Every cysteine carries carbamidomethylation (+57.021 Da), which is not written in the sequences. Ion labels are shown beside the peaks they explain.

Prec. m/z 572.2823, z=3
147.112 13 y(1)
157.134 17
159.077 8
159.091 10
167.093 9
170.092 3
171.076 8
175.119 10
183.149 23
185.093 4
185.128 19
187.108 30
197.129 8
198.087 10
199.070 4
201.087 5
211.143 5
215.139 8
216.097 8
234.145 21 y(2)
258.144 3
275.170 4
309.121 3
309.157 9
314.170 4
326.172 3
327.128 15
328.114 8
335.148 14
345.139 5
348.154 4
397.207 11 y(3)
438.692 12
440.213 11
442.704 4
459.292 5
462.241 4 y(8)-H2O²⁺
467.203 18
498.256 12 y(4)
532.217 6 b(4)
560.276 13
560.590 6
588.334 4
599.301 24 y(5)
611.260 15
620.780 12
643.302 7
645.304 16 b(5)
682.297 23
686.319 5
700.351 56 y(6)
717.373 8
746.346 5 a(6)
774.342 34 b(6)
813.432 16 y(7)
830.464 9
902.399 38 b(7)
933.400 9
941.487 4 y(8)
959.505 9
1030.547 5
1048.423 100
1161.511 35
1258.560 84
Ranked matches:
- MDRELEQLTTTYSK (prob. 0.99)
Molecular formula: C72H119N19O27S
Mass error: +0.4 ppm
Explained intensity: 29%
Protein match: Serine/threonine-protein kinase SULU (kin-18, P46549)
Measured neutral mass: 1713.825 Da
Order not shown by the fragments: M1-E4

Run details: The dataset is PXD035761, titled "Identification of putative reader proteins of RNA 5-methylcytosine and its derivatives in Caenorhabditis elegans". The sample under study is from Caenorhabditis elegans. Sample details: material: whole worm lysate, RNA bait pulldown; time: gravid adult; medium: NGM plates with E. coli HB101. The peptides come from proteins digested with trypsin. Measured on Q Exactive. Multiply charged fragments may be listed at their singly charged m/z, since the data were charge-deconvoluted.